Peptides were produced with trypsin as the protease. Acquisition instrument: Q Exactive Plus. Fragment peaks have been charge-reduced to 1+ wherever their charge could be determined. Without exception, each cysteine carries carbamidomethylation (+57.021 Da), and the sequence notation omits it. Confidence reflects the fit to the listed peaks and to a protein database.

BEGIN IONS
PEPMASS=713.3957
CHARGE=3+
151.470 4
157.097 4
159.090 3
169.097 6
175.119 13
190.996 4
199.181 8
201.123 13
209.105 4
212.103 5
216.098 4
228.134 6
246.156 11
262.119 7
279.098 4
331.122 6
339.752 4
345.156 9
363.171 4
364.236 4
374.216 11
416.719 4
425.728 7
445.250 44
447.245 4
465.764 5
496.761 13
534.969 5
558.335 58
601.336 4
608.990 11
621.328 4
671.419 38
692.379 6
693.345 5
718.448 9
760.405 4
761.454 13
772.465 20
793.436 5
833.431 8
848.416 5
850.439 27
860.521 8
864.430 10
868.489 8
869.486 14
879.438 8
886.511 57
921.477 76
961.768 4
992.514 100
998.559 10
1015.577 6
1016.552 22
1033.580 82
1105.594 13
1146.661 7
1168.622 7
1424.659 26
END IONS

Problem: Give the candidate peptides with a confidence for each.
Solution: IIHAADATGAAIFNTLLAQAR (confidence 99%)

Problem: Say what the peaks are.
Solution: 175.119 is y1 | 199.181 is a2 | 209.105 is int HA | 216.098 is int NT | 246.156 is y2 | 262.119 is int FN | 364.236 is b3 | 374.216 is y3 | 416.719 is b9-H2O 2+ | 425.728 is b9 2+ | 445.250 is y4 | 496.761 is b11 2+ | 558.335 is y5 | 621.328 is b6 | 671.419 is y6 | 692.379 is b7 | 772.465 is y7 | 850.439 is b9 | 868.489 is y8-H2O | 869.486 is y8-NH3 | 886.511 is y8 | 921.477 is b10 | 992.514 is b11 | 1016.552 is y9-NH3 | 1033.580 is y9 | 1105.594 is b12 | 1146.661 is y10

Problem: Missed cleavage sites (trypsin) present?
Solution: Missed sites: 0.

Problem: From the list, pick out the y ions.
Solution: y1, y2, y3, y4, y5, y6, y7, y8, y9 and y10.